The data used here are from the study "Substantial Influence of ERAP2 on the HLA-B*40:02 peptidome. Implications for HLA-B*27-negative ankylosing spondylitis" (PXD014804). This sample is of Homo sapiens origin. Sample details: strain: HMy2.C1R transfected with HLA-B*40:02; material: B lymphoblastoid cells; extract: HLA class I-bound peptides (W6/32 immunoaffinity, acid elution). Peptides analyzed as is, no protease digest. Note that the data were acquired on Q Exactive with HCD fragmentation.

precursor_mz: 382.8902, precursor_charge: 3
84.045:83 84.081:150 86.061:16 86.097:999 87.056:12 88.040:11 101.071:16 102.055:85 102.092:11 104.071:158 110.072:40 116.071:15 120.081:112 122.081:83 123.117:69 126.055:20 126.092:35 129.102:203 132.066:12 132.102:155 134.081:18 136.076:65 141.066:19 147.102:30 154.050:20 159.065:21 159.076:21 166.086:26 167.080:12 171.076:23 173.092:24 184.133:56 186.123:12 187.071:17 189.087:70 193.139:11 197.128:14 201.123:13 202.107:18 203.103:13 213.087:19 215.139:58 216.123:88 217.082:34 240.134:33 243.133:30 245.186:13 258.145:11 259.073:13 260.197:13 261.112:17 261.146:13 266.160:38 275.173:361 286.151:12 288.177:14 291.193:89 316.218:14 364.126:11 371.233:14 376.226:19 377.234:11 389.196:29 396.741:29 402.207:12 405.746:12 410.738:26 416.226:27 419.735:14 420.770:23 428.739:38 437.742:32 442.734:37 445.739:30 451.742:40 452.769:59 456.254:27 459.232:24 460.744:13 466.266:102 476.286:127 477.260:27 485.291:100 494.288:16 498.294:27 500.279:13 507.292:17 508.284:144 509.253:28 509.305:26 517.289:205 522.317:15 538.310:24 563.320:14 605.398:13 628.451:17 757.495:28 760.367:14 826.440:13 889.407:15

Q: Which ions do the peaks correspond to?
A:
imm E-H2O 84.045
imm K-NH3 84.081
imm L/I 86.097
imm E 102.055
y1 132.102
a2 215.139
b2 243.133
y2 245.186
b6 2+ 402.207
y7-CH4SO 2+ 420.770
b7-H2O 2+ 442.734
b7 2+ 451.742
y7 2+ 452.769
y8-CH4SO 2+ 485.291
b8 2+ 508.284
y8 2+ 517.289
y5 628.451
y6 757.495

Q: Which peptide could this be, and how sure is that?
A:
#1 IEM[Oxidation]EKRVIL [almost certain]

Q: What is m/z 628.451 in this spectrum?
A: The signal at m/z 628.451 corresponds to y5, namely the last 5 residues (KRVIL), charge 1+.

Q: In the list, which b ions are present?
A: b2, b6, b7 and b8.

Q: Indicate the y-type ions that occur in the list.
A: y1, y2, y5, y6, y7 and y8.